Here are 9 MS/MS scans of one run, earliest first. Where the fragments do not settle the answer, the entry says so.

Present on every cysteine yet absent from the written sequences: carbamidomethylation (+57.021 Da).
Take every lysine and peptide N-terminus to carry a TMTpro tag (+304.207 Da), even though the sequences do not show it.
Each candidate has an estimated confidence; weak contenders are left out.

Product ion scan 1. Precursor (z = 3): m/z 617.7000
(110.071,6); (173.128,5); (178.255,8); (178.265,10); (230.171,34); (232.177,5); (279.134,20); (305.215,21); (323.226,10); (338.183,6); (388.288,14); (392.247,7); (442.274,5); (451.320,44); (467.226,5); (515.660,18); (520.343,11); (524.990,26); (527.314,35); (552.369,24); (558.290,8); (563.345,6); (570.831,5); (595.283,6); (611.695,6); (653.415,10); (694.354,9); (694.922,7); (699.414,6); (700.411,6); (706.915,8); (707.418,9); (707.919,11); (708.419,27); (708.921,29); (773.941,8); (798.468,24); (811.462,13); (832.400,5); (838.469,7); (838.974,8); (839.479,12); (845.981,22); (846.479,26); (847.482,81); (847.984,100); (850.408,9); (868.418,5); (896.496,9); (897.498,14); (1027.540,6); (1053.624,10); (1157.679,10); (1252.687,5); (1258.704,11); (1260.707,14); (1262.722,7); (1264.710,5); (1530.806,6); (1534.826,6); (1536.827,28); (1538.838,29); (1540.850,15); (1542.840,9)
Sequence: SKNDSKPY 0.90
Interpreted peaks:
ion	m/z
b(4)^2+	527.314
y(4)	798.468
cleaved tag	305.215
y(2)	279.134
b(4)	1053.624
b(1)	392.247
y(6)	1027.540
precursor-H2O^3+	611.695
b(5)^2+	570.831

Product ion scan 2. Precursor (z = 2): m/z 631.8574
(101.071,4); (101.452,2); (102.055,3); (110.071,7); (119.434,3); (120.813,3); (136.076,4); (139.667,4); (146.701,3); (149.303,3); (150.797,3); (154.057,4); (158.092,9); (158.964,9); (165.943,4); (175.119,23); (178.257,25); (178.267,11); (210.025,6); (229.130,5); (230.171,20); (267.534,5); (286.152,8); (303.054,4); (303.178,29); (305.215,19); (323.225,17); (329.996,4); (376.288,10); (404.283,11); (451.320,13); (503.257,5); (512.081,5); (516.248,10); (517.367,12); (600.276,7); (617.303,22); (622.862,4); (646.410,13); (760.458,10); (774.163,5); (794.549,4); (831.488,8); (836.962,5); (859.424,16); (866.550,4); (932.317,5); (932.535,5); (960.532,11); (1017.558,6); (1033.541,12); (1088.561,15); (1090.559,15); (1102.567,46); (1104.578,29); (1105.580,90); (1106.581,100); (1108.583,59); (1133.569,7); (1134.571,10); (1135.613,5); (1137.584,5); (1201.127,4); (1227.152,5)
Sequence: VLENAEGAR 0.99
Interpreted peaks:
ion	m/z
y(3)	303.178
y(1)	175.119
y(6)	617.303
cleaved tag	305.215
y(8)	859.424
b(3)	646.410
b(2)	517.367
b(6)	960.532
b(1)	404.283
a(1)	376.288
b(4)	760.458
y(1)-NH3	158.092
y(3)-NH3	286.152
b(5)	831.488
y(6)-NH3	600.276
b(7)	1017.558
a(6)	932.535
y(2)-NH3	229.130
y(5)	503.257
E immonium	102.055

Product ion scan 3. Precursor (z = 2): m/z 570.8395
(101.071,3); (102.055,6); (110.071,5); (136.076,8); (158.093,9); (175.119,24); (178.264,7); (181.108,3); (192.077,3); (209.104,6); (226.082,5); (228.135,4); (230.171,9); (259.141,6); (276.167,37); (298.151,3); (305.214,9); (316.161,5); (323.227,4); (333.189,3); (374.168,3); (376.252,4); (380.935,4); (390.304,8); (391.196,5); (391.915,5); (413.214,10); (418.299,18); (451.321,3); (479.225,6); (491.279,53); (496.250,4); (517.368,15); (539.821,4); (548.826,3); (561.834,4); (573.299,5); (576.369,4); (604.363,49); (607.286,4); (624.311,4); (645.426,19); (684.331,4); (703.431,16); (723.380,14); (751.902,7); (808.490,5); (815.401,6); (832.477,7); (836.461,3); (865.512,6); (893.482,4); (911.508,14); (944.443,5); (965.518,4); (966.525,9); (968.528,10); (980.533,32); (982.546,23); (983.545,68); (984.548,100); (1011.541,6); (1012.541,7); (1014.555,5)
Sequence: IVQYGTR 0.99
Interpreted peaks:
ion	m/z
y(2)	276.167
y(1)	175.119
b(3)	645.426
b(1)	418.299
b(2)	517.368
y(6)	723.380
y(1)-NH3	158.093
cleaved tag	305.214
Y immonium	136.076
a(1)	390.304
y(2)-NH3	259.141
b(5)	865.512
y(4)-NH3	479.225
b(4)	808.490
VQY internal	391.196
y(3)-NH3	316.161
y(5)-NH3	607.286
precursor-H2O^2+	561.834
y(4)	496.250
y(5)	624.311
Q immonium	101.071
y(3)	333.189

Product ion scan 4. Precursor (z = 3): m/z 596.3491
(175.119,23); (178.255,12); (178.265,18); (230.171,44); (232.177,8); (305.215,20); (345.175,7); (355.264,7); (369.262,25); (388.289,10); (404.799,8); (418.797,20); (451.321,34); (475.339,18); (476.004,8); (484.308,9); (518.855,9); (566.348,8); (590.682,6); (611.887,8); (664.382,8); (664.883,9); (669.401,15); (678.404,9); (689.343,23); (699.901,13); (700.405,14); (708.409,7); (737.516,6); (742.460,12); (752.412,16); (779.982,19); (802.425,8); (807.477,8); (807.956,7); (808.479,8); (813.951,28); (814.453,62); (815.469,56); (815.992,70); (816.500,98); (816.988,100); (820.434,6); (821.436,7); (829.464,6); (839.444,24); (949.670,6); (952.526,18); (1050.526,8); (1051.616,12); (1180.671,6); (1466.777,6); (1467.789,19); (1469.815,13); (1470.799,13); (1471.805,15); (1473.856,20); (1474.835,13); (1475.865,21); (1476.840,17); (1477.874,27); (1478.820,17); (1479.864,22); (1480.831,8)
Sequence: KTEMTQAITR 0.90
Interpreted peaks:
ion	m/z
b(1)^2+	369.262
y(1)	175.119
cleaved tag	305.215
b(7)^2+ 13C	700.405
b(7)^2+	699.901
b(3)^2+	484.308
b(6)^2+ 13C	664.883
b(6)^2+	664.382
y(7)-H2O	802.425
y(9)	1050.526
b(1)	737.516
y(7)	820.434

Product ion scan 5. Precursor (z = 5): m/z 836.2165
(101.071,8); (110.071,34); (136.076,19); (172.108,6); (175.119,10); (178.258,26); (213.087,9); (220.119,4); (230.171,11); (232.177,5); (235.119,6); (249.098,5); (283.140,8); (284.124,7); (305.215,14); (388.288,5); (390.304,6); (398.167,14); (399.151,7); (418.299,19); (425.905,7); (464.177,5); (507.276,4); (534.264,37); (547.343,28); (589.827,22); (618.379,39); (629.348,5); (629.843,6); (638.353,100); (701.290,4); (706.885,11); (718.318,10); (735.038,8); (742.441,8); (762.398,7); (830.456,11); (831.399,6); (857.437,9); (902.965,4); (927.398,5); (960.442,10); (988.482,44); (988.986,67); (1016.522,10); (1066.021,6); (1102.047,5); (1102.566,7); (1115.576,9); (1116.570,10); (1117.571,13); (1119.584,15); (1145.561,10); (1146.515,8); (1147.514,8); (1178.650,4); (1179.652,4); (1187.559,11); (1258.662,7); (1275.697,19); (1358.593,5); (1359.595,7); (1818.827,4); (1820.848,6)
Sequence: LEAPDADELPRSDFDPGQDTYQHPPKDSSGQR 0.90
Interpreted peaks:
ion	m/z
y(9)^2+	638.353
b(15)^2+ 13C	988.986
b(15)^2+	988.482
b(3)	618.379
y(5)	534.264
H immonium	110.071
b(2)	547.343
y(8)^2+	589.827
y(9)	1275.697
b(1)	418.299
Y immonium	136.076
cleaved tag	305.215
DPGQ internal	398.167
a(8)	1117.571
b(5)	830.456
y(10)^2+	706.885
PRSDFD internal	718.318
y(1)	175.119
b(8)	1145.561
b(7)	1016.522
b(13)^2+	857.437
PD internal	213.087
PGQ internal	283.140
Q immonium	101.071
PPKD internal	742.441
PDAD internal	399.151
y(11)-NH3^2+	762.398
APD internal	284.124
b(9)	1258.662
y(9)^3+	425.905
y(9)-NH3^2+	629.843
HP internal	235.119
a(1)	390.304
y(9)-H2O^2+	629.348
y(8) 13C	1179.652
y(8)	1178.650
y(13)^2+	902.965

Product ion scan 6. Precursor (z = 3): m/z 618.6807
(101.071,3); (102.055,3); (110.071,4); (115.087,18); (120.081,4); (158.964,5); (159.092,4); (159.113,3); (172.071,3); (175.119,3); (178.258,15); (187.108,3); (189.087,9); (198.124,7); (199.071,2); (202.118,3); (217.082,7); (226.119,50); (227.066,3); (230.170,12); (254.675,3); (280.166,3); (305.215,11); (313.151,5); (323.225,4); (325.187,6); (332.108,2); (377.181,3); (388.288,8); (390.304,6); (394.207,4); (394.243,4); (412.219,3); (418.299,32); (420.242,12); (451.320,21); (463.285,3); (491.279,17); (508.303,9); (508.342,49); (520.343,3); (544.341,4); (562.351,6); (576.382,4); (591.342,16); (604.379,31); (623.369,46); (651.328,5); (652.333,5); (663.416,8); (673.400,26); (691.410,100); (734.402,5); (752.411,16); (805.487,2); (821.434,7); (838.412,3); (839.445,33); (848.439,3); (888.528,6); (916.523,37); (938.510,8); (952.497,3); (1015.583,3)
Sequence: LWSPQVSEDGK 0.99
Interpreted peaks:
ion	m/z
b(3)	691.410
PQ internal	226.119
y(2)	508.342
y(3)	623.369
b(5)	916.523
y(5)	839.445
b(1)	418.299
b(2)	604.379
b(3)-H2O	673.400
y(1)	451.320
y(4)	752.411
cleaved tag	305.215
SE-CO internal	189.087
a(3)	663.416
y(6)	938.510
SE internal	217.082
y(5)-H2O	821.434
PQ-CO internal	198.124
a(5)	888.528
PQV internal	325.187
a(1)	390.304
y(4)-H2O	734.402
SPQ internal	313.151
W immonium	159.092
a(2)	576.382
y(2)^2+	254.675
b(6)	1015.583
SPQV internal	412.219
Q immonium	101.071
E immonium	102.055
VS internal	187.108
VS-CO internal	159.113
SE-H2O internal	199.071
SED internal	332.108

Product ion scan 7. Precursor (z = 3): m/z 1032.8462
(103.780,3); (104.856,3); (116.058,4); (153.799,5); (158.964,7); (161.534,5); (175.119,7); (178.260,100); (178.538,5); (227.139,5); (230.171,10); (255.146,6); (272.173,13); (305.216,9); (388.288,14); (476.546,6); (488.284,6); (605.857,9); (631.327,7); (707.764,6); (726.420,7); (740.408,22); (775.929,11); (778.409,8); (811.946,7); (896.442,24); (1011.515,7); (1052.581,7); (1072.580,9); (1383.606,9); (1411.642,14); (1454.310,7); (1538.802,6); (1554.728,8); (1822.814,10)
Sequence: GTWEKPGDAAPM[+15.9949]GYDFWYQPR 0.90
Interpreted peaks:
ion	m/z
y(6)	896.442
b(8)^2+	740.408
y(11)-CH4SO	1411.642
y(2)	272.173
b(9)^2+	775.929
y(16)-CH4SO	1822.814
cleaved tag	305.216
b(5)^2+	605.857
b(4)	778.409
precursor-CH4SO^3+	1011.515
y(1)	175.119
y(2)-NH3	255.146

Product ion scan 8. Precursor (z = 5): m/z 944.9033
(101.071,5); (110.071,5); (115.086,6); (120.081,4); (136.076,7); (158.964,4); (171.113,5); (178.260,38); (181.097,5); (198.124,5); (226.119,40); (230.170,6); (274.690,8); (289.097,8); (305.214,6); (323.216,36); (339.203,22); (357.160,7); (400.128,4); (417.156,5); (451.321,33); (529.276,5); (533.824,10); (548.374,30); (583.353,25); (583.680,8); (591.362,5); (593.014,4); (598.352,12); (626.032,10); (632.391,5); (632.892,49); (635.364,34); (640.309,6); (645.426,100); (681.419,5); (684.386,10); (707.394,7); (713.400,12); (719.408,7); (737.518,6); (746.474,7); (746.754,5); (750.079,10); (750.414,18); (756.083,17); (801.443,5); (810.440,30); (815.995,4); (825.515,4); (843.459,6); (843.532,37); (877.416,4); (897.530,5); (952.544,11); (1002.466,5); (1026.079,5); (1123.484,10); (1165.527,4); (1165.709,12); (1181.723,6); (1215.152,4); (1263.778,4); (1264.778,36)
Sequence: KAEEVVPPAMYQFSQYVCQQTGLEM[+15.9949]PQLPTPPK 0.50 or KAEEVVPPAM[+15.9949]YQFSQYVCQQTGLEMPQLPTPPK 0.40
Too few site-determining ions to place the modification firmly.
Interpreted peaks (best match):
ion	m/z
y(3)	645.426
b(6)^2+	632.892
PQ internal	226.119
y(5)	843.532
y(3)^2+	323.216
b(6)	1264.778
y(1)	451.321
y(2)	548.374
b(5)^2+	583.353
PQL internal	339.203
b(5)	1165.709
b(4)^2+	533.824
CQ internal	289.097
y(2)^2+	274.690
y(4)	746.474
Y immonium	136.076
b(1)	737.518
cleaved tag	305.214
y(8)	1181.723
Q immonium	101.071
b(7)^2+	681.419
PQ-CO internal	198.124
GL internal	171.113
CQQ internal	417.156
y(8)^2+	591.362
y(5)-H2O	825.515
F immonium	120.081

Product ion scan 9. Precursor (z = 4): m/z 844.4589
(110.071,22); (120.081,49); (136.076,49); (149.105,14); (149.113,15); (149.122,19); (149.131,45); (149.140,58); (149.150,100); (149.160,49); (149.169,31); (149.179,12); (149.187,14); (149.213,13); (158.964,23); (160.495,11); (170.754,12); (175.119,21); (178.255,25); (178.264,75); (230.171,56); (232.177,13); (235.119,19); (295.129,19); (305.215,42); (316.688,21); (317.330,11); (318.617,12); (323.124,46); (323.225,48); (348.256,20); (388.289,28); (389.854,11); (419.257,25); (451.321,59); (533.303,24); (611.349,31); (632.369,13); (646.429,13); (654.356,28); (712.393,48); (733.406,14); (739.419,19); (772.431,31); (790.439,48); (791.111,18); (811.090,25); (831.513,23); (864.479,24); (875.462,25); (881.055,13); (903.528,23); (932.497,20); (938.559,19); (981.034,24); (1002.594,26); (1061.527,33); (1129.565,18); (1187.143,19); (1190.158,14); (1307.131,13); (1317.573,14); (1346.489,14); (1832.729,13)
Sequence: NNVASLVINKVDHSDVGEYTCK 0.99
Interpreted peaks:
ion	m/z
y(1)	451.321
Y immonium	136.076
y(3)	712.393
b(5)	790.439
cleaved tag	305.215
y(6)	1061.527
y(2)	611.349
b(5)-H2O	772.431
b(7)	1002.594
b(1)	419.257
y(4)	875.462
b(2)	533.303
b(6)	903.528
b(10)^2+	831.513
H immonium	110.071
b(12)^2+	938.559
y(15)^2+	1187.143
b(17)^3+	791.111
b(11)^2+	881.055
b(3)	632.369

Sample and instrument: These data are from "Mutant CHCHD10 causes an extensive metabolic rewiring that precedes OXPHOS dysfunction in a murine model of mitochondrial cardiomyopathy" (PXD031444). Organism: Mus musculus. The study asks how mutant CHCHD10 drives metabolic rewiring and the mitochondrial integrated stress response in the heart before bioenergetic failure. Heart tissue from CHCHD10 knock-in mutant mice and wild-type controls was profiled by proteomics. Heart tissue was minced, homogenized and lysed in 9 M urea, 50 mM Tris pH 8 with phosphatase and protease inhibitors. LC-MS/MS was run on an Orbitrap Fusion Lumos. Sample conditions: material: heart. The proteins underwent trypsin digestion. Spectra from Orbitrap Fusion Lumos, fragmentation method HCD.